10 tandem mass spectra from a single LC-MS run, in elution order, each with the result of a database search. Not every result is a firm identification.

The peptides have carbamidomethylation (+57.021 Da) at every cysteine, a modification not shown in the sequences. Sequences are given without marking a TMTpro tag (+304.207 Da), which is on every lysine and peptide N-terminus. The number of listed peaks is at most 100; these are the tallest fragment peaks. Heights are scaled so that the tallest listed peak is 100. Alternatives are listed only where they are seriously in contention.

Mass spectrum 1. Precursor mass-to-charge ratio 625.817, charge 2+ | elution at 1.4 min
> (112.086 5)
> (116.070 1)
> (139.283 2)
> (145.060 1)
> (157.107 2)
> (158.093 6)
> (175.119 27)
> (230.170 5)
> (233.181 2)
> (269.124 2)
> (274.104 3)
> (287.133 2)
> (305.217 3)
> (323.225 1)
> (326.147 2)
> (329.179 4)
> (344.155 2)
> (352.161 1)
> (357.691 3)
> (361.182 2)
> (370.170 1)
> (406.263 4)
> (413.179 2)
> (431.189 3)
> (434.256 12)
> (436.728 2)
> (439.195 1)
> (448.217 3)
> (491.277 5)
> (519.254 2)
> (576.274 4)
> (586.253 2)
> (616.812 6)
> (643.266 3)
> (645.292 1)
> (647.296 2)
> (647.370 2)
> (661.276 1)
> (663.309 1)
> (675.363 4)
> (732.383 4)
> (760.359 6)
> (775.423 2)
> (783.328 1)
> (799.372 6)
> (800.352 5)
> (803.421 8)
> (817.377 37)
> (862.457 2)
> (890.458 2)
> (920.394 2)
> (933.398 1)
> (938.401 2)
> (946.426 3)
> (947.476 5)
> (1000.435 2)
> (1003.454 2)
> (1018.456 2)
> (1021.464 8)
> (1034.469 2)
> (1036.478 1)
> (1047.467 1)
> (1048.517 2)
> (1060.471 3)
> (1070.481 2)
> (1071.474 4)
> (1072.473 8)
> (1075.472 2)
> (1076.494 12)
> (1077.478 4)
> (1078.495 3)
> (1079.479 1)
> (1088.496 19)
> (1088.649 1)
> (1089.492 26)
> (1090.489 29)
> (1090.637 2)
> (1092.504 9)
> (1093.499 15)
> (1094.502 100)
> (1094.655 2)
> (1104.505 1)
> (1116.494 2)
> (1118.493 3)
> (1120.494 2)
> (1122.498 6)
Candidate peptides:
* Q(deam)GPSGASGER - 99%
Fragment annotation: 112.086 = immonium R-NH3, 157.107 = y1-H2O+, 158.093 = y1-NH3+, 175.119 = y1+, 274.104 = internal SGE, 287.133 = y2-NH3+, 344.155 = y3-NH3+, 361.182 = y3+, 406.263 = a1+, 431.189 = y4-NH3+, 434.256 = b1+, 448.217 = y4+, 491.277 = b2+, 519.254 = y5+, 576.274 = y6+, 616.812 = p-H2O++, 645.292 = y7-H2O+, 647.370 = a4+, 663.309 = y7+, 675.363 = b4+, 732.383 = b5+, 760.359 = y8+, 775.423 = a6+, 799.372 = y9-H2O+, 800.352 = y9-NH3+, 803.421 = b6+, 817.377 = y9+, 862.457 = a7+, 890.458 = b7+, 947.476 = b8+

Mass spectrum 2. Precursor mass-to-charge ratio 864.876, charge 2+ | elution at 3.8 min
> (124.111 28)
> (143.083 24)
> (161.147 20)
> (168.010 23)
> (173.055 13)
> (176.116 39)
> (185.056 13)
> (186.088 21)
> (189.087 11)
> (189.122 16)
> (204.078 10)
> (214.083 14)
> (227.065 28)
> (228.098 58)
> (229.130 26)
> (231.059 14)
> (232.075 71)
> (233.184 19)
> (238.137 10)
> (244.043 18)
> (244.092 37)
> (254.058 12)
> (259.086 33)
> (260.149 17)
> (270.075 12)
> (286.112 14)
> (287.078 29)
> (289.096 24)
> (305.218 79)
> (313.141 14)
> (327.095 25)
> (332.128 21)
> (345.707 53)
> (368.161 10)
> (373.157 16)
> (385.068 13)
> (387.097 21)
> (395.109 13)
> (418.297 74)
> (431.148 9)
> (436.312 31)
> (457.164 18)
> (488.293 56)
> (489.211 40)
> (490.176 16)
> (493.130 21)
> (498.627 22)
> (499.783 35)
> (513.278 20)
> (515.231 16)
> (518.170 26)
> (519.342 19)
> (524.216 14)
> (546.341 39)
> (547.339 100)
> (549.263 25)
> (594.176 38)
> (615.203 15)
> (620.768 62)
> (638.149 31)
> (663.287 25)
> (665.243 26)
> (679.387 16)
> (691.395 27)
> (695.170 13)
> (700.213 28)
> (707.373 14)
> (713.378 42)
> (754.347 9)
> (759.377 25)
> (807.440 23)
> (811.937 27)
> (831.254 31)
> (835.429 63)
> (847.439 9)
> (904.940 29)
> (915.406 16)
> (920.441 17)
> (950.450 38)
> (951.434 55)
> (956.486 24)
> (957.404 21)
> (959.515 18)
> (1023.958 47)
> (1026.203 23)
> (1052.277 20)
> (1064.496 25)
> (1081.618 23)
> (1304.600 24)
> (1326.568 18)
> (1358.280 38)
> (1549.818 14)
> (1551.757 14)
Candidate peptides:
* IECQDNGDGSCAV - 99%
Fragment annotation: 189.122 = y2+, 418.297 = b1+, 519.342 = a2+, 547.339 = b2+, 707.373 = b3+, 835.429 = b4+, 950.450 = b5+, 1064.496 = b6+

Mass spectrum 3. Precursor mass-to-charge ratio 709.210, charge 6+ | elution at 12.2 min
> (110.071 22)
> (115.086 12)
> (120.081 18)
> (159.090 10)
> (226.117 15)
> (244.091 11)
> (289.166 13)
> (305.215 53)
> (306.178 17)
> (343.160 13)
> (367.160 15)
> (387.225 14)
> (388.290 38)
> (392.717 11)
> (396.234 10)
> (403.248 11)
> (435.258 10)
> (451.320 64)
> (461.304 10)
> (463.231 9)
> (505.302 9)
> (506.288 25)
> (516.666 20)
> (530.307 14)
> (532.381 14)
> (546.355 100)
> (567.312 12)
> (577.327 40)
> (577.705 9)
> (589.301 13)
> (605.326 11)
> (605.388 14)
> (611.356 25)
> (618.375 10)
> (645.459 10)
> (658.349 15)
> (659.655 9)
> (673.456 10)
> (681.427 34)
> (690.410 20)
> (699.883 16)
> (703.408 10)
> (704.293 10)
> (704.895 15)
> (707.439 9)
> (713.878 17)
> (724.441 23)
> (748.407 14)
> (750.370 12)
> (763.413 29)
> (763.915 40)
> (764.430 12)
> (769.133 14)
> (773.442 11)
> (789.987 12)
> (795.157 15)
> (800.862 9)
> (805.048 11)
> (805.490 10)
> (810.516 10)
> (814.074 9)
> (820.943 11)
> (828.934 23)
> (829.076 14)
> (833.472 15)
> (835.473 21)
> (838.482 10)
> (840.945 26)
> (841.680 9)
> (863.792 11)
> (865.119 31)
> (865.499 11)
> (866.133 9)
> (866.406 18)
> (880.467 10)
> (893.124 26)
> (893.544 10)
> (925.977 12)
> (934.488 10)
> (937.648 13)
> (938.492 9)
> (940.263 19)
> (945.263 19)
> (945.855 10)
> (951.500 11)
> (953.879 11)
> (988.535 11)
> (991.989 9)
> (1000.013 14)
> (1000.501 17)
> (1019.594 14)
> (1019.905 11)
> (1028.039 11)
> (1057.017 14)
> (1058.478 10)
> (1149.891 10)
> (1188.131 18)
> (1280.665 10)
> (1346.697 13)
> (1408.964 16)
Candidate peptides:
* NSALTVQDVGHVMPGGMMCIVKPDGPPQLCK at M+1 - 90%
Fragment annotation: 110.071 = immonium H, 305.215 = whole tag, 306.178 = y2++, 343.160 = internal VQD, 367.160 = internal PDGP, 451.320 = y1+, 506.288 = b2+, 577.327 = b3+, 611.356 = y2+, 645.459 = internal IVK, 658.349 = y9++, 690.410 = b4+, 713.878 = b11++, 724.441 = y3+, 763.413 = b12++, 763.915 = b12++ isotope, 773.442 = b5-H2O+, 805.490 = internal CIVK, 828.934 = b13++, 835.473 = y4-NH3+, 865.119 = y18+++, 865.499 = y10-H2O++, 925.977 = b16-NH3++, 934.488 = b16++, 1000.013 = b17++, 1057.017 = b18-NH3++

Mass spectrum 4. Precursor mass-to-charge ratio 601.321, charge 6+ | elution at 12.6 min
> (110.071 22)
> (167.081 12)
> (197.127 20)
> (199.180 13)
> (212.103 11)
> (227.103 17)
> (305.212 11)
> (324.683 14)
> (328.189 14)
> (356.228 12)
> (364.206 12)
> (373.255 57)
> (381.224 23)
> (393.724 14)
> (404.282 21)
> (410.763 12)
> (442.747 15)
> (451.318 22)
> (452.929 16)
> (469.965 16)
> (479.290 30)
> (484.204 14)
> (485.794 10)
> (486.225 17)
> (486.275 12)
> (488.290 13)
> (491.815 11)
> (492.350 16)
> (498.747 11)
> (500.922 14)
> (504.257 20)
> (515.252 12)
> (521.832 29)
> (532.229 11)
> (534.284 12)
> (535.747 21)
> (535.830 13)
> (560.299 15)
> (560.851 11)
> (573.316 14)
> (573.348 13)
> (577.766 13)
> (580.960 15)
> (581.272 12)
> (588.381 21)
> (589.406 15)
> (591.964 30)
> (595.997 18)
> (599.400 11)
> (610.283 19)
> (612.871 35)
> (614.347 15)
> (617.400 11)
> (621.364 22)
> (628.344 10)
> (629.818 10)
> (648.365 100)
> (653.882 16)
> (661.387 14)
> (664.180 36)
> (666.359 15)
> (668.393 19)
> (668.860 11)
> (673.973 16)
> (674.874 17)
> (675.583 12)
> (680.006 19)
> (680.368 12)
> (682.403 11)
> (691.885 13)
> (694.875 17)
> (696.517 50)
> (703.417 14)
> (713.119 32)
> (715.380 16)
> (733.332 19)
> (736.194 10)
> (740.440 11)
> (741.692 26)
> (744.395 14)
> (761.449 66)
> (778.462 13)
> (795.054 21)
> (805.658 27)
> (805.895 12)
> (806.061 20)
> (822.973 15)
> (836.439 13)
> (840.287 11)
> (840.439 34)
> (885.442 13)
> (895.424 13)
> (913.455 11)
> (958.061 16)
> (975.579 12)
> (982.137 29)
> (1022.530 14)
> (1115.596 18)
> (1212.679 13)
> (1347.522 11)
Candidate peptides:
* VADALT(-h2o)NAVAHVDDM(ox)PNALSALSDLHAHK - 25%
Fragment annotation: 110.071 = immonium H, 305.212 = whole tag, 404.282 = b1+, 451.318 = y1+, 588.381 = y2+, 648.365 = y9++, 661.387 = b4+, 691.885 = y10++, 778.462 = y4-H2O+, 913.455 = b15++, 1212.679 = b10+

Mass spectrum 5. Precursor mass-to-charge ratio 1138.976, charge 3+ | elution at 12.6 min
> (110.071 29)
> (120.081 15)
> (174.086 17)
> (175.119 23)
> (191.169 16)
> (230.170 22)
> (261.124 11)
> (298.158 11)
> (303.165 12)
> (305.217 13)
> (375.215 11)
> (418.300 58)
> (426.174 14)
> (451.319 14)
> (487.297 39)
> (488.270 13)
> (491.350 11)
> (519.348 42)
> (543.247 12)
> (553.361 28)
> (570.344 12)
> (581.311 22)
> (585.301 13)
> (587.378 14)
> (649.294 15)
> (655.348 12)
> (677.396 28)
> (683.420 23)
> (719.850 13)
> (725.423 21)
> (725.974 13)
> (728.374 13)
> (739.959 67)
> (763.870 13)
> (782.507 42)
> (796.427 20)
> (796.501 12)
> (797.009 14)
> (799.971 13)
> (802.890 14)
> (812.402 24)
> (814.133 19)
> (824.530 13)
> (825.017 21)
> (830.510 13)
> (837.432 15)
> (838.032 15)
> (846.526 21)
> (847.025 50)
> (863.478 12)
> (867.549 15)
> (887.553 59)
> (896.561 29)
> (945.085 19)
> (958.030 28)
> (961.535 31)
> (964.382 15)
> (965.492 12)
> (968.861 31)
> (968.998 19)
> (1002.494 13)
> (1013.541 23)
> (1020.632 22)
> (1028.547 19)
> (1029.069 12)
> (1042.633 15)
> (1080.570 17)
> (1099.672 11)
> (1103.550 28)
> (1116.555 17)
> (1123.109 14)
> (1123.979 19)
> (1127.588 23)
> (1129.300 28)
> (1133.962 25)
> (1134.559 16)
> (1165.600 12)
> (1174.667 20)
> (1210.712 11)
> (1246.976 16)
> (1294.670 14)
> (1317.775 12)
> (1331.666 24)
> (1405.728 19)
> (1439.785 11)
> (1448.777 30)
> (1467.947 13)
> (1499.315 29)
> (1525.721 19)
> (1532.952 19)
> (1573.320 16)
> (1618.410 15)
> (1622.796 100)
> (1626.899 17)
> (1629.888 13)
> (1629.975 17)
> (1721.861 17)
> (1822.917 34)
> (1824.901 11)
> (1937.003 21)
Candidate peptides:
* ITPGKPYILTVPGHLDEMQLDIQAR at M+1 - 99%
Fragment annotation: 110.071 = immonium H, 175.119 = y1+, 418.300 = b1+, 487.297 = y4+, 491.350 = a2+, 519.348 = b2+, 553.361 = b5++, 585.301 = y5-NH3+, 587.378 = internal PGK, 649.294 = internal PGHLDE, 683.420 = b7++, 739.959 = b8++, 796.501 = b9++, 797.009 = b9++ isotope, 802.890 = y14-H2O++, 838.032 = b10-H2O++, 847.025 = b10++, 887.553 = b11-H2O++, 896.561 = b11++, 945.085 = b12++, 1103.550 = y9+, 1331.666 = y11+, 1439.785 = y23-NH3++, 1525.721 = y13+, 1622.796 = y14+, 1721.861 = y15+, 1822.917 = y16+

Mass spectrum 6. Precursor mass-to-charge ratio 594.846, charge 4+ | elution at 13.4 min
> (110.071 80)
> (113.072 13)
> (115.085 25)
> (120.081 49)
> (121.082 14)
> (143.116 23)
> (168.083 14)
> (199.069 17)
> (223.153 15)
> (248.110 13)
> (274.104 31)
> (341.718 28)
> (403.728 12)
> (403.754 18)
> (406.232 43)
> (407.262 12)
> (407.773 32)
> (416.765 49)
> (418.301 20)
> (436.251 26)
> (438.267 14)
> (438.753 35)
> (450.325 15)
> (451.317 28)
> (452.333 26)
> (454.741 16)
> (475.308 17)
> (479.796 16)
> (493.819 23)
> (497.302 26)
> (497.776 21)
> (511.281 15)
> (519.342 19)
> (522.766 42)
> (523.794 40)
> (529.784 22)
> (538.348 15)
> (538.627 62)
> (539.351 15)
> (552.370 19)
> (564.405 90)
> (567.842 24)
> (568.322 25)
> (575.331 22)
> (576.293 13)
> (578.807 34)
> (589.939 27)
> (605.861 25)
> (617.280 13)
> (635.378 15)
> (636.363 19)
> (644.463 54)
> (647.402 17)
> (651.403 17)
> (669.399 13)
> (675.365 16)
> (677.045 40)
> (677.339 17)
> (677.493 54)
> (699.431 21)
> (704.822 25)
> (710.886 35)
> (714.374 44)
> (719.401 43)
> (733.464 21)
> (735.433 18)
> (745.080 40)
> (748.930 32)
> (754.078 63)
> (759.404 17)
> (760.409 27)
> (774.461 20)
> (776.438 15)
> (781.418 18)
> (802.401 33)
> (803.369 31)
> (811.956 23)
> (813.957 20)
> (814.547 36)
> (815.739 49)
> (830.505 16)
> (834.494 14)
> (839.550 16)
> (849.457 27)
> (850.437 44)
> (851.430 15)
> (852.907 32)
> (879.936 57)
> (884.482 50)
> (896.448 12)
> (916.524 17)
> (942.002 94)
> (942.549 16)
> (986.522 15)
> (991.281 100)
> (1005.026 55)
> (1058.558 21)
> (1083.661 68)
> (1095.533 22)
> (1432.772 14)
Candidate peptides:
* DFFHGLRVDAVHLLK at M+1 - 80%
Fragment annotation: 110.071 = immonium H, 120.081 = immonium F, 407.773 = y4++, 451.317 = y1+, 454.741 = b5++, 511.281 = b6++, 564.405 = y2+, 677.493 = y3+, 714.374 = b3+, 781.418 = b11++, 814.547 = y4+, 851.430 = b4+

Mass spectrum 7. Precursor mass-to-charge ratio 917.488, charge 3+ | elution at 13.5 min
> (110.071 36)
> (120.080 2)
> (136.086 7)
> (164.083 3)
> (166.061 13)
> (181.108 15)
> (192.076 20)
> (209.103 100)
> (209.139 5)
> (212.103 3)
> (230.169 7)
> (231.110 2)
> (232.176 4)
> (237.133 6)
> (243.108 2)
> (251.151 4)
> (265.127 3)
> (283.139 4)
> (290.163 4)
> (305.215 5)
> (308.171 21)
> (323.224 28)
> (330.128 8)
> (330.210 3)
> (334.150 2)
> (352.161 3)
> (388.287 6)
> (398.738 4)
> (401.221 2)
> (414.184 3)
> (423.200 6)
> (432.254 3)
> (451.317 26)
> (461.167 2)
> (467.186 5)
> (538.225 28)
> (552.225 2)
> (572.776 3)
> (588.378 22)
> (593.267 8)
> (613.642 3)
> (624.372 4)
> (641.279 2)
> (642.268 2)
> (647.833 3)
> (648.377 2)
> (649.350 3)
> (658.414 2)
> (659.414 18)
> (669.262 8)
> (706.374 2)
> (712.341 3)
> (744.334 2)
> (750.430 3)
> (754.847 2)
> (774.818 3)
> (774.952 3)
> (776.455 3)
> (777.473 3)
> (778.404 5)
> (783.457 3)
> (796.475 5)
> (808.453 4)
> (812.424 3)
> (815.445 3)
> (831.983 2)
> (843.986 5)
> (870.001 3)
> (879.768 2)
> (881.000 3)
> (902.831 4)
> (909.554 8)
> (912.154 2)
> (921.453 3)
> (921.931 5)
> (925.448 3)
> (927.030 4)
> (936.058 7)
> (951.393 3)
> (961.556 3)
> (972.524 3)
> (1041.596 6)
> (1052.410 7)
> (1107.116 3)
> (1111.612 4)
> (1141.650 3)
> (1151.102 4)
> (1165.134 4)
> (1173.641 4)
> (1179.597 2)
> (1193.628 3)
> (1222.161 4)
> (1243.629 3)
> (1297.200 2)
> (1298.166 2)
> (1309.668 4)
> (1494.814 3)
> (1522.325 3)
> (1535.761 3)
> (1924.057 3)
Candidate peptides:
* AHVDDMPNALSALSDLHAHK - 85%
Fragment annotation: 110.071 = immonium H, 283.139 = internal PNA, 305.215 = whole tag, 330.128 = internal VDD, 330.210 = y3++, 352.161 = internal HVD, 398.738 = y4++, 451.317 = y1+, 461.167 = internal VDDM, 467.186 = internal HVDD, 588.378 = y2+, 648.377 = y9++, 659.414 = y3+, 796.475 = y4+, 909.554 = y5+, 921.453 = b15++, 1111.612 = y7+, 1179.597 = y19-NH3++

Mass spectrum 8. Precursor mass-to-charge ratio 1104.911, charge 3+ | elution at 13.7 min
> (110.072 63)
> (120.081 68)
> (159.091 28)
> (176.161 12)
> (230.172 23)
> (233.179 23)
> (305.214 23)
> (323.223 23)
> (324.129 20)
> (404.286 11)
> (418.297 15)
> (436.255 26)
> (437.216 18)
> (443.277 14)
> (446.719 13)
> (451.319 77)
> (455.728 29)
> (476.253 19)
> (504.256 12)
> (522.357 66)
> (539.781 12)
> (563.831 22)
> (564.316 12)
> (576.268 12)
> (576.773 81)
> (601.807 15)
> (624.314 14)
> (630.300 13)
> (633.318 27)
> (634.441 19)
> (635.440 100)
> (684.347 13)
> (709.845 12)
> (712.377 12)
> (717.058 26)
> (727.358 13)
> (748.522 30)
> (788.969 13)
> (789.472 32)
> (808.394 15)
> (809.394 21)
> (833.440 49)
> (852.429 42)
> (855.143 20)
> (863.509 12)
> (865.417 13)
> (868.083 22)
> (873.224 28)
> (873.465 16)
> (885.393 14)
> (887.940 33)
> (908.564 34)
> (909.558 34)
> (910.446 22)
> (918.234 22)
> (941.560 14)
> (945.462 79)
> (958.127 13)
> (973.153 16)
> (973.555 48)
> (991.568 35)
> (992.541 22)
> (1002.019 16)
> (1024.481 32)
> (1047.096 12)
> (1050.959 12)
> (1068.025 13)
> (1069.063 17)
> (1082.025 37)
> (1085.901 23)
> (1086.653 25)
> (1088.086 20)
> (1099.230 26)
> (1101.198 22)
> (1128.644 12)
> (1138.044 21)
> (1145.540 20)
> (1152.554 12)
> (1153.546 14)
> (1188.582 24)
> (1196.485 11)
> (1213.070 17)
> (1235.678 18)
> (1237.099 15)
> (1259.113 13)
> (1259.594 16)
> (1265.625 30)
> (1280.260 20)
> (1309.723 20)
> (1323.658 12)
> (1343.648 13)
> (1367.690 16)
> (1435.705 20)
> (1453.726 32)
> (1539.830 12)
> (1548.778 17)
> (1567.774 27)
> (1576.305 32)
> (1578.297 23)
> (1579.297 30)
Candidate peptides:
* MQMNTNQLTSIHADLCQLCLLAK at M+1 - 99%
Fragment annotation: 110.072 = immonium H, 305.214 = whole tag, 324.129 = internal HAD, 436.255 = b1+, 437.216 = internal IHAD, 451.319 = y1+, 522.357 = y2+, 564.316 = b2+, 635.440 = y3+, 748.522 = y4+, 809.394 = b4+, 852.429 = b12++, 873.465 = y12++, 887.940 = b13++, 908.564 = y5+, 910.446 = b5+, 945.462 = b14++, 1002.019 = b15++, 1024.481 = b6+, 1082.025 = b16++, 1152.554 = b7+, 1265.625 = b8+, 1309.723 = y8+, 1435.705 = b10-H2O+, 1453.726 = b10+, 1548.778 = b11-H2O+

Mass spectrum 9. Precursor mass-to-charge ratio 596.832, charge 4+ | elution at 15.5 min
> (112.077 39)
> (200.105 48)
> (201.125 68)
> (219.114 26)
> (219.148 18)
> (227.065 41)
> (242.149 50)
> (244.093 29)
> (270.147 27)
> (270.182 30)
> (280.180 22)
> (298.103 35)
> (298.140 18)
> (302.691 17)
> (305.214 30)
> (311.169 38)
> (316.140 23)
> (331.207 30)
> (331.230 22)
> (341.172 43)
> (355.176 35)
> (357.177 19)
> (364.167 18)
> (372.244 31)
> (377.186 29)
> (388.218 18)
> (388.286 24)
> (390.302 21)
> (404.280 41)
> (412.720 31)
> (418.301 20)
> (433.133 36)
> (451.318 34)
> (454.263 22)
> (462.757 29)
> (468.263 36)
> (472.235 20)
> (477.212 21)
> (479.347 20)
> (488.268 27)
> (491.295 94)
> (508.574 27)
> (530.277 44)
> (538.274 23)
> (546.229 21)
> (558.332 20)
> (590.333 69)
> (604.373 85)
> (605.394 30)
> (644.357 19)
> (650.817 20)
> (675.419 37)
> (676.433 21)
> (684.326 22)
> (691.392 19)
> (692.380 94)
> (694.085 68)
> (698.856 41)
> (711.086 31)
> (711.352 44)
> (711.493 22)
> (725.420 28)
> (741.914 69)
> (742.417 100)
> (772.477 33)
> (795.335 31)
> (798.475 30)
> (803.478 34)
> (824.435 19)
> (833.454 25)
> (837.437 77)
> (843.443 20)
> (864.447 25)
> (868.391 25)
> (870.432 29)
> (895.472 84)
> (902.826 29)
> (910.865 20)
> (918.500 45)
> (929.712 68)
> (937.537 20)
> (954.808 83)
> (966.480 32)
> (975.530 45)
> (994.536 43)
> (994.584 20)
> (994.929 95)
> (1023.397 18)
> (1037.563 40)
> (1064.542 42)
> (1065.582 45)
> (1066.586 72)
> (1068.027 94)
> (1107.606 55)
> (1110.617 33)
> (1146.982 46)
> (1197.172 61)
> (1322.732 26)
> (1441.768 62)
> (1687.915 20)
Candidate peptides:
* WIAQDLSSLAGLLDQHGVR at M+1 - 90%
Fragment annotation: 305.214 = whole tag, 331.207 = y3+, 412.720 = y7++, 468.263 = y4+, 491.295 = b1+, 604.373 = b2+, 675.419 = b3+, 711.352 = y6+, 803.478 = b4+, 824.435 = y7+, 918.500 = b5+, 937.537 = y8+, 994.536 = y9+, 1065.582 = y10+, 1066.586 = y10+ isotope

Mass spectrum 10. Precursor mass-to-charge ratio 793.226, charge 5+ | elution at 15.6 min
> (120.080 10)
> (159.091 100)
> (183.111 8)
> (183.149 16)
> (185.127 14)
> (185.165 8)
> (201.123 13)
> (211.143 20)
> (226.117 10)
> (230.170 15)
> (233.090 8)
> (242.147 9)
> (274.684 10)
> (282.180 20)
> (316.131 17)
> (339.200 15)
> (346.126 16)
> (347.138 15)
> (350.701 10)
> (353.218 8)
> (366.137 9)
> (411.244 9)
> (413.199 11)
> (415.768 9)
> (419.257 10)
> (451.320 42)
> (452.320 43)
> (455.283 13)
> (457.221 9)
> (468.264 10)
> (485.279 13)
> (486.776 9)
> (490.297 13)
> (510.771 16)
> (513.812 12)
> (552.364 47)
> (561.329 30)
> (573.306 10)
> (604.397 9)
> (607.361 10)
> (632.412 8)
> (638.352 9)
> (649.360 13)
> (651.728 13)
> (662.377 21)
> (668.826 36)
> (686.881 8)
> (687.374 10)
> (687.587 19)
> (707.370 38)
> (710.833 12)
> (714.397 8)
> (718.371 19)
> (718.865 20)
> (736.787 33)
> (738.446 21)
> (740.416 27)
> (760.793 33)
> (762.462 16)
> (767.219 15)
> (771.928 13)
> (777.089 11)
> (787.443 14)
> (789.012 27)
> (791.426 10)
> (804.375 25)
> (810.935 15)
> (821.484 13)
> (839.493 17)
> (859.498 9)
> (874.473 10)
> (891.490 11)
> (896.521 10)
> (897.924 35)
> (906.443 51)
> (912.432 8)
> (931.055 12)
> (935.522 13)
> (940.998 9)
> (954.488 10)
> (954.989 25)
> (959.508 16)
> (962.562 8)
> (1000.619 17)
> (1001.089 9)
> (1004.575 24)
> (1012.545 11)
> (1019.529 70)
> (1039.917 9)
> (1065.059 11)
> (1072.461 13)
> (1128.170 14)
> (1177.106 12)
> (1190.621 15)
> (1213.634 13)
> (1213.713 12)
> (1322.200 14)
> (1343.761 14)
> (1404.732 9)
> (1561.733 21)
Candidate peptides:
* NAATEDLWESLENASGKPIAAVMNTWTK at M+2 - 90%
Fragment annotation: 159.091 = immonium W, 242.147 = internal AAV, 282.180 = internal PIA, 346.126 = internal TED, 347.138 = internal MNT, 353.218 = internal PIAA, 411.244 = y4-H2O++, 419.257 = b1+, 451.320 = y1+, 468.264 = y5-H2O++, 490.297 = b2+, 552.364 = y2+, 561.329 = b3+, 662.377 = b4+, 738.446 = y3+, 791.426 = b5+, 821.484 = y4-H2O+, 839.493 = y4+, 906.443 = b6+, 935.522 = y5-H2O+, 1004.575 = y13-NH3++, 1019.529 = b7+

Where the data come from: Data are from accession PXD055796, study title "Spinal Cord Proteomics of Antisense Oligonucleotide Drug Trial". Species sampled: Homo sapiens. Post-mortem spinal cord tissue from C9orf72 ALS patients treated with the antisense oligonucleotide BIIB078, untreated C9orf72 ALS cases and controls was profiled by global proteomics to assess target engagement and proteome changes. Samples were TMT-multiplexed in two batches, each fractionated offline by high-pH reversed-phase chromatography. Experimental condition: run type: fraction series; material: spinal cord tissue; extract: high-pH reversed-phase peptide fraction; fraction: 23. Digestion: trypsin. Setup: Orbitrap Astral, HCD.